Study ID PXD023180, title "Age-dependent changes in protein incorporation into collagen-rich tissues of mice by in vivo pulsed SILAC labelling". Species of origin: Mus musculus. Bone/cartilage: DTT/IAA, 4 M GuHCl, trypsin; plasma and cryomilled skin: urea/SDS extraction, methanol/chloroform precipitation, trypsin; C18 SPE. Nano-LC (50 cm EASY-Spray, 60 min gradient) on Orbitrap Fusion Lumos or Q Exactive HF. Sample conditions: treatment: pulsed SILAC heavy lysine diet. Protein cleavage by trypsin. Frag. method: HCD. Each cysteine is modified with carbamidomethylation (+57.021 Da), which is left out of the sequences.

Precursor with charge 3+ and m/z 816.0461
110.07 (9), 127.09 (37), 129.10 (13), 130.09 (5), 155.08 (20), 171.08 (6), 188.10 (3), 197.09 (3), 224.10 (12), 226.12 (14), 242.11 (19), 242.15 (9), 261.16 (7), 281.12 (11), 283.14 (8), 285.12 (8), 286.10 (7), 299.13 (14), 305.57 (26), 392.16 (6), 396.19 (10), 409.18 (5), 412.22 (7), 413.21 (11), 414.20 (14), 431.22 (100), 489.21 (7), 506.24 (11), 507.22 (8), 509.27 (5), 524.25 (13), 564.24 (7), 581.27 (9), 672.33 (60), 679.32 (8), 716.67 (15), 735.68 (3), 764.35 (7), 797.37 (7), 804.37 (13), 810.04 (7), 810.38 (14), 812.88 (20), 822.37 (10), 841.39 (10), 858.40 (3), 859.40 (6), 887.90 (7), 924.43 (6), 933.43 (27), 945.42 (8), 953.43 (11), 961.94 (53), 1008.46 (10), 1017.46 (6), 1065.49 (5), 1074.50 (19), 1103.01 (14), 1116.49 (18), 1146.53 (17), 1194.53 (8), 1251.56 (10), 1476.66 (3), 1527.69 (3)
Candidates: {"GPSGPQGPSGPP[Oxidation]GP[Oxidation]KGNSGEP[Oxidation]GAP[Oxidation]GNK": "75%"}
Measured neutral mass: 2445.116 Da
Assigned peaks: 127.09 = a(2), 129.10 = y(1)-18, 130.09 = y(1)-17, 155.08 = b(2), 171.08 = internal-P[Oxidation]G, 224.10 = b(3)-18, 226.12 = internal-PQ, 242.11 = b(3), 242.15 = internal-P[Oxidation]K, 261.16 = y(2), 281.12 = b(4)-18, 283.14 = internal-GPQ, 285.12 = internal-P[Oxidation]GN, 299.13 = b(4), 396.19 = b(5), 412.22 = internal-P[Oxidation]GP[Oxidation]K, 413.21 = y(4)-18, 414.20 = y(4)-17, 431.22 = y(4), 506.24 = b(6)-18, 507.22 = b(6)-17, 509.27 = internal-PP[Oxidation]GP[Oxidation]K, 524.25 = b(6), 564.24 = b(7)-17, 581.27 = b(7), 672.33 = y(7), 679.32 = y(14)^2+, 735.68 = y(24)^3+, 764.35 = y(16)^2+, 804.37 = b(10)-18, 810.04 = p-18^3+, 810.38 = p-17^3+, 812.88 = y(17)^2+, 822.37 = b(10), 841.39 = y(18)^2+, 858.40 = y(9), 887.90 = b(20)^2+, 924.43 = y(20)-18^2+, 933.43 = y(20)^2+, 945.42 = y(10), 953.43 = y(21)-17^2+, 961.94 = y(21)^2+, 1008.46 = b(23)^2+, 1017.46 = y(22)-17^2+, 1065.49 = y(23)-18^2+, 1074.50 = y(23)^2+, 1103.01 = y(24)^2+, 1116.49 = y(12), 1146.53 = y(25)^2+, 1527.69 = y(16)